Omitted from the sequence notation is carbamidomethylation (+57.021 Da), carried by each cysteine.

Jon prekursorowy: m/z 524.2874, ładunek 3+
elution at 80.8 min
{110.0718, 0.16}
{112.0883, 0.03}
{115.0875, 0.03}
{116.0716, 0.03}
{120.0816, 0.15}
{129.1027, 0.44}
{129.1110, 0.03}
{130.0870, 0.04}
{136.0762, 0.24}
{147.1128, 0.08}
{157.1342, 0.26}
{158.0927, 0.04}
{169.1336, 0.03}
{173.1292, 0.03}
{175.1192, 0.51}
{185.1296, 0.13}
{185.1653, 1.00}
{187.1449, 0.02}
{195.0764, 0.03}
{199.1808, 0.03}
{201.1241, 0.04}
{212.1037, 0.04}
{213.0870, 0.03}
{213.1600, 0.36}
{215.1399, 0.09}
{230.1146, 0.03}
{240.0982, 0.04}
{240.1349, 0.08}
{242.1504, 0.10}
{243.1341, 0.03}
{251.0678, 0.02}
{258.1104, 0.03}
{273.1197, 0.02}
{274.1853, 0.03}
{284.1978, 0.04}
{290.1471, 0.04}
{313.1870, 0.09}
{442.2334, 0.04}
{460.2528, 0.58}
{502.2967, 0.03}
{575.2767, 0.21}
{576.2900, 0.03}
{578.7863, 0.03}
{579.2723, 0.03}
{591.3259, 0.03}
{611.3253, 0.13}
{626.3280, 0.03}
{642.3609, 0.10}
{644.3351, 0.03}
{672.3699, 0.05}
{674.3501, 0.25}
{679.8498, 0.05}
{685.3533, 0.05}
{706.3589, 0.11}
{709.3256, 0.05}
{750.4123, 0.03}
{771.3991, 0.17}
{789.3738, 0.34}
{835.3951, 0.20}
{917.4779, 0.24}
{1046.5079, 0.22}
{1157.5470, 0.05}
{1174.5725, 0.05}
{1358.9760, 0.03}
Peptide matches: {"VIALQEKDVDGLDR": "confident, 99%"}
Modifications: none
Calculated mass: 1569.8362 Da
Share of listed intensity explained: 64%
Backbone bonds with an ion: 11 of 13
Protein: Catenin alpha-1 (CTNNA1, P35221)
Residues: 527-540
Species: Homo sapiens
Observed mass: 1569.840 Da
Fragment ions: 112.0883 imm(R-NH3), 157.1342 int. IA-CO, 158.0927 y1-NH3, 175.1192 y1, 185.1296 int. IA, 185.1653 a2, 213.1600 b2, 230.1146 int. QE-CO, 240.0982 int. QE-H2O, 242.1504 int. LQ, 258.1104 int. QE, 273.1197 y2-NH3, 284.1978 b3, 290.1471 y2, 313.1870 int. ALQ, 442.2334 int. ALQE, 460.2528 y4, 575.2767 y5, 578.7863 y10-H2O 2+, 579.2723 y10-NH3 2+, 644.3351 y11 2+, 674.3501 y6, 679.8498 y12 2+, 789.3738 y7, 917.4779 y8, 1046.5079 y9, 1157.5470 y10-NH3, 1174.5725 y10

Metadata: The sample comes from Homo sapiens. Sample conditions: material: colon mucosa biopsy; clinical group: rheumatoid arthritis, gastrointestinal healthy; method: label-free LC-MS/MS, Q Exactive Plus, positive DDA. Dissociation method: HCD.